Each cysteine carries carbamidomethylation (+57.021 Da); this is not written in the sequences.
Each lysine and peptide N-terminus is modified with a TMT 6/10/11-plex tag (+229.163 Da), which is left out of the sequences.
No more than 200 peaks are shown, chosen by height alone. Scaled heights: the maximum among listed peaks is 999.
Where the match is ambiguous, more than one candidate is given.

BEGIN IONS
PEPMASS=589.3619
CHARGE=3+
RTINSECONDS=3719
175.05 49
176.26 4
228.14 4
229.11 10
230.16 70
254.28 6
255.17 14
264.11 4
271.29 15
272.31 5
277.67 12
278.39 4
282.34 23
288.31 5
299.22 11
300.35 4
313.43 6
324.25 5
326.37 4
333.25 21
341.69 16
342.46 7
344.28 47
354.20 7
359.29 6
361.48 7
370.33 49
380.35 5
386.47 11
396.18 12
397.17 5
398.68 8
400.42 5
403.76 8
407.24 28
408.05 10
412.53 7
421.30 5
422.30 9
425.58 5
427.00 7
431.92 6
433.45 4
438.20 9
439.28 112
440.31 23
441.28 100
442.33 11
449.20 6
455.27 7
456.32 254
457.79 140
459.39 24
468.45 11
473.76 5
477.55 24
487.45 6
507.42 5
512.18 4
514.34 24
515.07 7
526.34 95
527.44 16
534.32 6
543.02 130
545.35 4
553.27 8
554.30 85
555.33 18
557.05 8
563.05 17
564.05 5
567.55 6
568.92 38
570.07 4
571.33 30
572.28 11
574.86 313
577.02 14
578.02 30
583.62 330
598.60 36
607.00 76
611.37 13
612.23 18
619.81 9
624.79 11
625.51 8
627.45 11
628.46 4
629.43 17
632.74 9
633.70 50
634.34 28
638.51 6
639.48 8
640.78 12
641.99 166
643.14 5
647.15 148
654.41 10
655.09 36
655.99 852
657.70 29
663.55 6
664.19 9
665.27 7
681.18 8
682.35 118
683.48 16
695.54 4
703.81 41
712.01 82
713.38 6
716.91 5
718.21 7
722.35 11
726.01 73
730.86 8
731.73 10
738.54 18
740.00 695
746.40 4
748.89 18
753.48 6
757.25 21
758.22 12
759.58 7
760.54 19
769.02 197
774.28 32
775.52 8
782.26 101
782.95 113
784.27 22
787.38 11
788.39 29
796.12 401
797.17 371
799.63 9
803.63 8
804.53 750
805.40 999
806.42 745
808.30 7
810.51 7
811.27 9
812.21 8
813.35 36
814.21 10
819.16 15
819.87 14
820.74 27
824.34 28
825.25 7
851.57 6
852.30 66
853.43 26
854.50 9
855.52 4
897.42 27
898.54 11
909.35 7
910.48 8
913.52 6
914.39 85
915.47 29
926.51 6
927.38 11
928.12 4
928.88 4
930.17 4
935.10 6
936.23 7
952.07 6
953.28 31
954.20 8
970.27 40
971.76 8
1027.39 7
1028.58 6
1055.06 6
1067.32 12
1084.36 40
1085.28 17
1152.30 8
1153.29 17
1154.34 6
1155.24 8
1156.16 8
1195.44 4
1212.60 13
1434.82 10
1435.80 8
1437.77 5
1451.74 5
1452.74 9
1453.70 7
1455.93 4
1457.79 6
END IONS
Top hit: RPAQGKRQNPR
Match probability: 90%
Could also be: nothing close
Modifications: only the fixed ones | Formula: C69[13C]8H134N26[15N]2O19 | Cleavages seen: 4 of 10 | Protein match: Glutamine and serine-rich protein 1 (QSER1, Q2KHR3)
Matched peaks: {"175.05": "y1", "370.33": "b5++", "526.34": "a3", "543.02": "y7++", "554.30": "b3", "555.33": "b3 isotope", "583.62": "precursor-H2O+++", "607.00": "y8++", "682.35": "b4", "683.48": "b4 isotope", "796.12": "b10++"}

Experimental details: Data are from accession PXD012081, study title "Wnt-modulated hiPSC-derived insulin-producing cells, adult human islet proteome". The sample originates from Homo sapiens. Conditions of this sample: run type: fraction series; material: hiPSC-derived pancreatic endocrine cells and adult pancreatic islets (mixed in TMT pool); extract: basic pH reversed-phase peptide fraction. The sample was digested using trypsin. Mass spectrometer Orbitrap Fusion, fragmentation CID. The fragment scans are low resolution (about ±0.5 m/z).